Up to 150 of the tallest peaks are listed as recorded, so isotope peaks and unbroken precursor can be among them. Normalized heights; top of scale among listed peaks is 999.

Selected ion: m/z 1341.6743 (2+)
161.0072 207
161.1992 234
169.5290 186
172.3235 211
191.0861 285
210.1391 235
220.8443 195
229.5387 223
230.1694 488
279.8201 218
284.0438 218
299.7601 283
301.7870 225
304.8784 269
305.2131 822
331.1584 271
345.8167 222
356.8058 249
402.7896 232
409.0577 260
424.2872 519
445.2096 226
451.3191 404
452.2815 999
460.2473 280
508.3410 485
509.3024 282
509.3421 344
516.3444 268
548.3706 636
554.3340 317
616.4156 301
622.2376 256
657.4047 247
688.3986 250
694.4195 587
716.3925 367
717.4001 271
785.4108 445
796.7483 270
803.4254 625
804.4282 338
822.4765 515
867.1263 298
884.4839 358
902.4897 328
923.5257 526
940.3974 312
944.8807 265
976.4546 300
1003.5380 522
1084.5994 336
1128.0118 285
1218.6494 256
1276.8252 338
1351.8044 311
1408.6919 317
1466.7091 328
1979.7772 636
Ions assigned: 451.3191 = y1 +K(tmtpro) | 508.3410 = y2 +G | 694.4195 = y3 +W | 822.4765 = y5 +GA | 923.5257 = y6 +T | 1408.6919 = y10 | 452.2815 = b1 +(tmtpro)-F | 716.3925 = b3 +TY | 803.4254 = b4 +S | 902.4897 = b5 +V | 1003.5380 = b6 +T | 785.4108 = b4-H2O | 884.4839 = b5-H2O | 1084.5994 = b7-H2O | 424.2872 = a1 | 688.3986 = a3 | 305.2131 = whole tag | 509.3421 = y2 13C | 717.4001 = b3 13C | 804.4282 = b4 13C
Call: (tmtpro)-FTYSVTVDGC(cam)TSHTGAWGK(tmtpro)
Conf.: 99%
Could also be: none
Monoisotopic mass: 2681.3405 Da
Error: -2.4 ppm
Protein: Collagen alpha-1(I) chain (COL1A1, P02452)
Position in protein: 1406-1424
Precursor neutral mass: 2681.334 Da

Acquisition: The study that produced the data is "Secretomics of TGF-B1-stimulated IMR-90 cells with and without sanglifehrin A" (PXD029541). This one is from Homo sapiens. The study asks whether the natural product sanglifehrin A, which targets the collagen chaperone cyclophilin B, reduces collagen secretion by activated myofibroblasts. The secreted proteins of TGF-beta1-stimulated IMR-90 lung fibroblasts, with and without sanglifehrin A, were profiled by TMT-labelled quantitative proteomics. Each run holds a fraction of one multiplexed pool. Recorded for this sample: strain: IMR-90; material: lung fibroblast culture supernatant (secretome); method: TMT multiplexed, Orbitrap Fusion Lumos; extract: tryptic peptides. Proteins were digested with trypsin.